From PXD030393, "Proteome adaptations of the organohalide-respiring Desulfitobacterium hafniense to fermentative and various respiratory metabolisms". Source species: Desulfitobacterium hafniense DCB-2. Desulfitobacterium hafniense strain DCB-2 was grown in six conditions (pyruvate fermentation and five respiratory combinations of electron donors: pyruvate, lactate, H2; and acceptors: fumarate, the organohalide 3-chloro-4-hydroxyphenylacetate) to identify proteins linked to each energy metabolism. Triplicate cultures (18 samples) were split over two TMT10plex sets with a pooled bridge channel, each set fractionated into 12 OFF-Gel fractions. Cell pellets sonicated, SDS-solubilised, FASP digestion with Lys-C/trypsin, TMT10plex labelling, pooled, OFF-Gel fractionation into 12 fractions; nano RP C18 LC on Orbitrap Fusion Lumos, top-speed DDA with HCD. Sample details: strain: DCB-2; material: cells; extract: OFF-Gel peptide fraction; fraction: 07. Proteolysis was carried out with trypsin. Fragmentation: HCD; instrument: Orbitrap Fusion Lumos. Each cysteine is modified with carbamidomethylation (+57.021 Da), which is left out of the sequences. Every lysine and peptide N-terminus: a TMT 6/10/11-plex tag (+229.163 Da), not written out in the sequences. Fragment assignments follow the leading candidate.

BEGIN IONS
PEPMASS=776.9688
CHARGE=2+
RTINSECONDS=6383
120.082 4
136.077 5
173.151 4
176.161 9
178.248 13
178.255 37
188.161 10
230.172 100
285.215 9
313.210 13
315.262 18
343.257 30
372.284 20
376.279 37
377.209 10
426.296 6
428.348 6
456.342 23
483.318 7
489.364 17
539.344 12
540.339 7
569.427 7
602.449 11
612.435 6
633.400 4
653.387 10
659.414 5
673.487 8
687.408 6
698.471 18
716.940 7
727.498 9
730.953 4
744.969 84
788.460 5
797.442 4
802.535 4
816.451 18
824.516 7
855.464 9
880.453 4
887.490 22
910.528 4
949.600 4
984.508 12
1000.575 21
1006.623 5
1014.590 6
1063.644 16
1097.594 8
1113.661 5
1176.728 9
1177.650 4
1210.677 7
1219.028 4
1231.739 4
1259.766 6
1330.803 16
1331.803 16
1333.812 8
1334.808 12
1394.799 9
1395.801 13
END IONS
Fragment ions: y1 = 376.279, y2 = 539.344, y3 = 653.387, y4 = 855.464, y5 = 984.508, y6 = 1097.594, y7 = 1210.677, b1 = 343.257, b2 = 456.342, b3 = 569.427, b4 = 698.471, b6 = 1014.590, b7 = 1177.650, a1 = 315.262, a2 = 428.348, imm(Y) = 136.077, tag ion = 230.172
Possible identities:
1. LLLEW(ox)NYK (0.90)
PTMs: oxidation on W5
Molecular formula: C69[13C]8H119N13[15N]2O18
Theoretical neutral mass: 1551.9067 Da
Error: +10.5 ppm
Organism: Desulfitobacterium hafniense
Residues the ladder does not order: none